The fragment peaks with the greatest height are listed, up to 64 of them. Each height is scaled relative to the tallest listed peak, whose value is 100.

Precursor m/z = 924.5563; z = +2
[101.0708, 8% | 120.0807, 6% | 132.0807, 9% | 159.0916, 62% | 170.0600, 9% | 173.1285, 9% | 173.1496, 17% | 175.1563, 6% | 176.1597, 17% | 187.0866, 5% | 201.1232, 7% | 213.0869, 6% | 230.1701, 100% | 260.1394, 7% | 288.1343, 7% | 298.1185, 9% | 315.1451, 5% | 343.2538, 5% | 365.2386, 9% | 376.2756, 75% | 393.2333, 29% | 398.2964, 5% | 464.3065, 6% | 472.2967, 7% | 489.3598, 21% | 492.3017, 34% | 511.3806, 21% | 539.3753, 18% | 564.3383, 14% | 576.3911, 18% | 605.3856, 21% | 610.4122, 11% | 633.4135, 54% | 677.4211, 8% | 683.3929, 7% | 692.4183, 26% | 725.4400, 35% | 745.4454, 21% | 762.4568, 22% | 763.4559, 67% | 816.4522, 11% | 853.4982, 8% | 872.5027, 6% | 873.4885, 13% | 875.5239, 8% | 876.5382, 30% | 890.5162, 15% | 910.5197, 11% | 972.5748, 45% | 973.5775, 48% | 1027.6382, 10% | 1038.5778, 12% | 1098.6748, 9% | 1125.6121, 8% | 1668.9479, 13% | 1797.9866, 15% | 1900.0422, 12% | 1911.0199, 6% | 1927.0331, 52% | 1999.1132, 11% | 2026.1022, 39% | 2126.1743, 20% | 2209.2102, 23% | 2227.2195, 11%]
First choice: (+229.16)-YVISAIPPTLGMK(+229.16)
Certainty: very high
Modified residues: a TMT 6/10/11-plex tag on the N-terminus and a TMT 6/10/11-plex tag on K13
Theoretical neutral mass: 1847.0996 Da
Precursor mass error: -0.9 ppm
Protein match: Amine oxidase [flavin-containing] B (MAOB, P27338)
Protein positions: 259-271
Residues the ladder does not order: P8-T9, G11-M12
Fragment annotation:
[101.0708, 8% ? | 120.0807, 6% ? | 132.0807, 9% ? | 159.0916, 62% ? | 170.0600, 9% ? | 173.1285, 9% ? | 173.1496, 17% ? | 175.1563, 6% ? | 176.1597, 17% ? | 187.0866, 5% ? | 201.1232, 7% ? | 213.0869, 6% ? | 230.1701, 100% intact tag | 260.1394, 7% ? | 288.1343, 7% ? | 298.1185, 9% ? | 315.1451, 5% ? | 343.2538, 5% ? | 365.2386, 9% a1 | 376.2756, 75% y1 | 393.2333, 29% b1 | 398.2964, 5% ? | 464.3065, 6% a2 | 472.2967, 7% ? | 489.3598, 21% ? | 492.3017, 34% b2 | 511.3806, 21% ? | 539.3753, 18% ? | 564.3383, 14% y3 | 576.3911, 18% ? | 605.3856, 21% b3 | 610.4122, 11% ? | 633.4135, 54% ? | 677.4211, 8% y4 | 683.3929, 7% ? | 692.4183, 26% b4 | 725.4400, 35% ? | 745.4454, 21% b5-H2O | 762.4568, 22% ? | 763.4559, 67% b5 | 816.4522, 11% ? | 853.4982, 8% ? | 872.5027, 6% ? | 873.4885, 13% ? | 875.5239, 8% y6 | 876.5382, 30% b6 | 890.5162, 15% ? | 910.5197, 11% ? | 972.5748, 45% y7 | 973.5775, 48% y7 M+1 | 1027.6382, 10% ? | 1038.5778, 12% ? | 1098.6748, 9% ? | 1125.6121, 8% ? | 1668.9479, 13% ? | 1797.9866, 15% ? | 1900.0422, 12% ? | 1911.0199, 6% ? | 1927.0331, 52% ? | 1999.1132, 11% ? | 2026.1022, 39% ? | 2126.1743, 20% ? | 2209.2102, 23% ? | 2227.2195, 11% ?]

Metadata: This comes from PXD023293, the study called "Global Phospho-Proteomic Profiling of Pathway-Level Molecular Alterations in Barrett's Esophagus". Taxonomy: Homo sapiens. Conditions of this sample: material: esophageal biopsy; multiplexed: Barrett's esophagus, paired adjacent normal and non-Barrett's control biopsies. Proteolysis: trypsin. The instrument in this experiment was Q Exactive HF-X. These are deconvoluted peaks, so an ion of higher charge, the precursor included, can appear at its 1+ m/z.